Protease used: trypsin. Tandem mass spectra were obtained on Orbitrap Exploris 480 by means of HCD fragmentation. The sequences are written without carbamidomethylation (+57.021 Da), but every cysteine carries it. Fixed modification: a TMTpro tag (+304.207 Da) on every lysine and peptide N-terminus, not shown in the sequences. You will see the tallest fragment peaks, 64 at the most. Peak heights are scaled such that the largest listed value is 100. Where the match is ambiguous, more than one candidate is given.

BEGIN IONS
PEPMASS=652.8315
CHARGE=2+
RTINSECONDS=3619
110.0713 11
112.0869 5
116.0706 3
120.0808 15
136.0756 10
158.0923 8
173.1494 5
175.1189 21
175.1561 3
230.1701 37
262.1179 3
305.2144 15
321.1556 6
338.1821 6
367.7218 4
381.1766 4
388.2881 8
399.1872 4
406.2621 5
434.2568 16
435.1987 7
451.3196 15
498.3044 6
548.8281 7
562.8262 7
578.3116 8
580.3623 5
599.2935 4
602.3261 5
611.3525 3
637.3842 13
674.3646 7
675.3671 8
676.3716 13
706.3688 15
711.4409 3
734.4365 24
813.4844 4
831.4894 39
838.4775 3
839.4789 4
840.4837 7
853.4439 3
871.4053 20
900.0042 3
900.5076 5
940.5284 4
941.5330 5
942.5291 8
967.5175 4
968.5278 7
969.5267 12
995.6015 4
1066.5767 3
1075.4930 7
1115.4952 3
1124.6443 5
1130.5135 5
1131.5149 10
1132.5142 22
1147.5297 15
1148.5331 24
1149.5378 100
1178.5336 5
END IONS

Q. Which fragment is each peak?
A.
* 175.1189 = y1
* 871.4053 = y7
* 434.2568 = b1
* 305.2144 = whole tag
* 706.3688 = b4
* 120.0808 = imm. F
* 136.0756 = imm. Y
* 578.3116 = b3
* 158.0923 = y1-NH3
* 435.1987 = y3-NH3
* 338.1821 = y2
* 321.1556 = y2-NH3
* 406.2621 = a1
* 112.0869 = imm. R-NH3
* 599.2935 = y4
* 853.4439 = b5

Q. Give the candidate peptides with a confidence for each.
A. EGSQFNYR
Estimated confidence: 99%
Not ruled out: none in contention
Probably co-isolated: EKEEPPGEK/3 at m/z 652.38, with y1 451.3196, y2 580.3623, y3 637.3842, y4 734.4365, y5 831.4894, b3 995.6015, b4 1124.6443